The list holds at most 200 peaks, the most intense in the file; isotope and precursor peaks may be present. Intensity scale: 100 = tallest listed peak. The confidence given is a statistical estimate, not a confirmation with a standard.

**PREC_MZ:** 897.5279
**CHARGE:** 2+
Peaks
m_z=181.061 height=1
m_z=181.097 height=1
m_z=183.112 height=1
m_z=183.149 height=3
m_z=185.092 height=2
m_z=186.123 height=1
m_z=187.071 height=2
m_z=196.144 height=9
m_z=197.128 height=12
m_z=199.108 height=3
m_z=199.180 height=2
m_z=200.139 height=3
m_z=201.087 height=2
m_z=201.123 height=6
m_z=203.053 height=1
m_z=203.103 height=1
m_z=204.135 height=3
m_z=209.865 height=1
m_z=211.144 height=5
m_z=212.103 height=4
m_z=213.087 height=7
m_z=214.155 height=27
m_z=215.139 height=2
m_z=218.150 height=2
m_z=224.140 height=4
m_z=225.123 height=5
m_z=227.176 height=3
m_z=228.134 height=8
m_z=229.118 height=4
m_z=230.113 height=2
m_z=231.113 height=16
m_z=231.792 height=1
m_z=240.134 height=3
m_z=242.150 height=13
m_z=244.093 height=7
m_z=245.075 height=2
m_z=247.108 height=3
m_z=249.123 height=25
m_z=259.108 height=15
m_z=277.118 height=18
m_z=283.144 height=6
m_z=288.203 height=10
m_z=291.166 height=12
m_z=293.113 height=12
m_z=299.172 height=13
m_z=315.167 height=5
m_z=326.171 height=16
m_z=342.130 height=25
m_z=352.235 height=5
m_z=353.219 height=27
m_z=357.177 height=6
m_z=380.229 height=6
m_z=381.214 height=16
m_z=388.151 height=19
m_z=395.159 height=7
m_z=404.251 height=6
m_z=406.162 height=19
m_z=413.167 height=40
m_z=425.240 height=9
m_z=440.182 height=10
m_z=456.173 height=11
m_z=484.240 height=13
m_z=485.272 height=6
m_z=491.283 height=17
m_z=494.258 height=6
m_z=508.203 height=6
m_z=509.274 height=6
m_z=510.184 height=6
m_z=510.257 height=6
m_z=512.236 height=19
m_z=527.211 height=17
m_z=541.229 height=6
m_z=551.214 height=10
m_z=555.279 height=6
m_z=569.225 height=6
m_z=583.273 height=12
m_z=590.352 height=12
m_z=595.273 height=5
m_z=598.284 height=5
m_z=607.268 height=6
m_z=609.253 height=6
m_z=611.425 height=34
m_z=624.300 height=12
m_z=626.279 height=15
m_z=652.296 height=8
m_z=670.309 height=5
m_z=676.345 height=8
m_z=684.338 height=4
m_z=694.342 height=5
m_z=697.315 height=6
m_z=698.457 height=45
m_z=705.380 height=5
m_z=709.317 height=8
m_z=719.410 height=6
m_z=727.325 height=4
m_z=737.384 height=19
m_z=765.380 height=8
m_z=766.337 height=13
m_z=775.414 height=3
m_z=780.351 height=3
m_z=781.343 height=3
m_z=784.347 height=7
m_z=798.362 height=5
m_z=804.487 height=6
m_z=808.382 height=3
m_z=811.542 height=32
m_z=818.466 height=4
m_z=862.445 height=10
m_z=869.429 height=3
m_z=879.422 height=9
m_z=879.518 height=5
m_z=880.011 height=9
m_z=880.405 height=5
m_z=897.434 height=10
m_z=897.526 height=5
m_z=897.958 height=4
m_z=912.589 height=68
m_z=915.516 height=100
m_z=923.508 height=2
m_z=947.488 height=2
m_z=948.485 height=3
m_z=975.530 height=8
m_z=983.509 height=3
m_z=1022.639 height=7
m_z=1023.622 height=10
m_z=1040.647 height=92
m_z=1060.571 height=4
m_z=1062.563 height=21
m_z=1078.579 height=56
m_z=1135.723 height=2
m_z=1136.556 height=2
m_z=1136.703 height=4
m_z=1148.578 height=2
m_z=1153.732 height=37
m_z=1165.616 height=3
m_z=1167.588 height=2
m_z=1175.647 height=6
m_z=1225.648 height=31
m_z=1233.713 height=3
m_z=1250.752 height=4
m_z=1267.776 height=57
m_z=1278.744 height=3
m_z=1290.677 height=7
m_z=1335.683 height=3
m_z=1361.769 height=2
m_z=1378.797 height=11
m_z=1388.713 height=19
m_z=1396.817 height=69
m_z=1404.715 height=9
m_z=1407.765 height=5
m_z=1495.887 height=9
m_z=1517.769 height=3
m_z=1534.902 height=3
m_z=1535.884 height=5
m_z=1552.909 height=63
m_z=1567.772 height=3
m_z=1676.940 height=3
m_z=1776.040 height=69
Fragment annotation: y2 +LR (288.203), y5 +PLI (611.425), y6 +S (698.457), y7 +L (811.542), y8 +T (912.589), y9 +Q (1040.647), y10 +L (1153.732), y11 +N (1267.776), y12 +E (1396.817), y13 +V (1495.887), y14 +G (1552.909), b2 +QI (242.150), b3 +G (299.172), b9 (983.509), y9-18 (1022.639), y9-17 (1023.622), y10-18 (1135.723), y10-17 (1136.703), y11-17 (1250.752), y12-18 (1378.797), y14-18 (1534.902), y14-17 (1535.884), b2-18 (224.140), b2-17 (225.123), b4-18 (380.229), b4-17 (381.214), b5-18 (509.274), b5-17 (510.257), b6-17 (624.300), b7-17 (737.384), b11-18 (1165.616), a2 (214.155), precursor(2+) (897.526), internal LS-18 (183.112), internal PL-28 (183.149), internal SP (185.092), internal TL-18 (197.128), internal LI-28 (199.180), internal NL-28 (200.139), internal LS (201.123), internal PL (211.144), internal QT-18 (212.103), internal TL (215.139), internal LI (227.176), internal NL (228.134), internal VE (229.118), internal QT (230.113), internal EN (244.093), internal ENL (357.177)
Potential peptides:
* QIGVENLQTLSPLILR | very strong, 99%
Modifications: none | Theoretical neutral mass: 1793.0411 Da | Explained intensity: 42% | Cleavages seen: 11 of 15 | Organism: Saccharomyces cerevisiae | Observed mass: 1793.041 Da | Residues the ladder does not order: Q1-I2, P12-I14, L15-R16

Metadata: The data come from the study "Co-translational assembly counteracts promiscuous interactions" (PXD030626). Sample organism: Saccharomyces cerevisiae. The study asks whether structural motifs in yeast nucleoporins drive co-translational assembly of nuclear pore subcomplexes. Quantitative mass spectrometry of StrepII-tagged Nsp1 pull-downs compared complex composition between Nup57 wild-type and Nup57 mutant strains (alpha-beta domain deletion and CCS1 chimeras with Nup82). Sample conditions: material: affinity pull-down eluate. Digestion protease: trypsin. For these measurements the instrument was Orbitrap Fusion Lumos. Processing: isotope clusters collapsed and converted to charge 1; other peaks left as measured.